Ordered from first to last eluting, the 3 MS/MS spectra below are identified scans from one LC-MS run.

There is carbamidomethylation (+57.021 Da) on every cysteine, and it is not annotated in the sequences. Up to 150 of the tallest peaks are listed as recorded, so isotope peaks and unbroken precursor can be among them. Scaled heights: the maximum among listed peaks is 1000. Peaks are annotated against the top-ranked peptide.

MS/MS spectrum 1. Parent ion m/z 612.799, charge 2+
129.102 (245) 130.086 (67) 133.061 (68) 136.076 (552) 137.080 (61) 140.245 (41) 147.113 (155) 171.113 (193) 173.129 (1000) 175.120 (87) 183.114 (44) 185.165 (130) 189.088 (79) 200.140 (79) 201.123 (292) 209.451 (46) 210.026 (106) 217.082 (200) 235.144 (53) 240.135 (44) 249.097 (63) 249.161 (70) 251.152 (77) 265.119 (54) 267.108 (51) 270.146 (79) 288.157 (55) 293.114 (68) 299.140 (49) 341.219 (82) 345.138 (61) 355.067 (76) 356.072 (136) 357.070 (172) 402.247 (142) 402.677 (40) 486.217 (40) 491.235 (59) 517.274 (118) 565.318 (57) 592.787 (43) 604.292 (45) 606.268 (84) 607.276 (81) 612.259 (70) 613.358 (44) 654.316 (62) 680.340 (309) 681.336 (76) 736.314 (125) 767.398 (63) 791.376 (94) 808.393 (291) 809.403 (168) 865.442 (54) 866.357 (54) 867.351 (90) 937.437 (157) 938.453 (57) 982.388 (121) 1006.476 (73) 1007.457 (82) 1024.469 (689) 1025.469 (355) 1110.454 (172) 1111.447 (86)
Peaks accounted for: 173.129 is a2, 1024.469 is y8, 136.076 is imm Y, 1025.469 is y8 isotope, 680.340 is y5, 201.123 is b2, 808.393 is y6, 217.082 is SE internal, 809.403 is y6 isotope, 937.437 is y7, 402.247 is y3, 517.274 is y4, 791.376 is y6-NH3, 175.120 is y1, 1007.457 is y8-NH3, 189.088 is SE-CO internal, 270.146 is b3-H2O, 137.080 is imm Y isotope, 288.157 is b3, 604.292 is precursor-NH3++, 183.114 is b2-H2O
Candidate: SLSEQYDNLR (firm)

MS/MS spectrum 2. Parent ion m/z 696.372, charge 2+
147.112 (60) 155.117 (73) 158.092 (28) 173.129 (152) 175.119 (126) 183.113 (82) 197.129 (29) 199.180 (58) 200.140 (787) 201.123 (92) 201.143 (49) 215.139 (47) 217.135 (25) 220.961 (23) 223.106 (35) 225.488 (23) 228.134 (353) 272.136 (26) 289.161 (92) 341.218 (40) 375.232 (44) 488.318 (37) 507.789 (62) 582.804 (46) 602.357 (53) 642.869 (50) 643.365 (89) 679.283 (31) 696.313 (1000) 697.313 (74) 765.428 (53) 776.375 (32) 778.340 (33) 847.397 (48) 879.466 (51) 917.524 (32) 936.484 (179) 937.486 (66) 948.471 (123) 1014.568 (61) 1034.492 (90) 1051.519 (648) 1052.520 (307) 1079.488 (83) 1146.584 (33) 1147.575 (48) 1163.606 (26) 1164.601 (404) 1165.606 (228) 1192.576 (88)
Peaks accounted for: 200.140 is a2, 1051.519 is y9, 1164.601 is y10, 228.134 is b2, 1052.520 is y9 isotope, 1165.606 is y10 isotope, 936.484 is y8, 173.129 is LS-CO internal, 175.119 is y1, 201.123 is LS internal, 1034.492 is y9-NH3, 183.113 is LS-H2O internal, 937.486 is y8 isotope, 765.428 is y6, 602.357 is y5, 879.466 is y7, 201.143 is a2 isotope, 1147.575 is y10-NH3, 582.804 is y10++, 375.232 is y3, 341.218 is b3, 488.318 is y4, 1146.584 is y10-H2O, 158.092 is y1-NH3
Candidate: NIIN[Deamidated]GNYNLSLR (good)

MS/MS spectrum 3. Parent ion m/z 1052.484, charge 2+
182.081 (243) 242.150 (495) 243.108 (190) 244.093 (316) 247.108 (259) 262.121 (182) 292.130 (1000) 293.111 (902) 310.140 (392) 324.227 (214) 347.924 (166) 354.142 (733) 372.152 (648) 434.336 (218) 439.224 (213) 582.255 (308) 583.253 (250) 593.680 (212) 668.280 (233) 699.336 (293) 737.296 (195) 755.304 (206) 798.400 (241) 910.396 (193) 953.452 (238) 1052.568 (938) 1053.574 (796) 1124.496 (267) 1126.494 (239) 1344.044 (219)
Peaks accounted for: 292.130 is y2-H2O, 293.111 is y2-NH3, 354.142 is b3-H2O, 372.152 is b3, 242.150 is QI internal, 310.140 is y2, 244.093 is b2, 582.255 is b5-H2O, 699.336 is b6, 182.081 is y1, 798.400 is b7, 910.396 is y7-NH3, 243.108 is NQ internal, 262.121 is NF internal
Candidate: ENQIDVVESYENNFLQY (good)

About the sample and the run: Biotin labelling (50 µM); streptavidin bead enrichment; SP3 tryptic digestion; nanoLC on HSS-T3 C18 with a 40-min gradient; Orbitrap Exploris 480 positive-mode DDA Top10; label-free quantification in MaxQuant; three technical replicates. Sample conditions: organism: Plasmodium falciparum; strain: NF54; extract: streptavidin pull-down of biotinylated proteins; method: nanoLC-MS/MS Orbitrap Exploris 480 DDA positive mode. Digested with trypsin. The spectra were recorded with HCD fragmentation.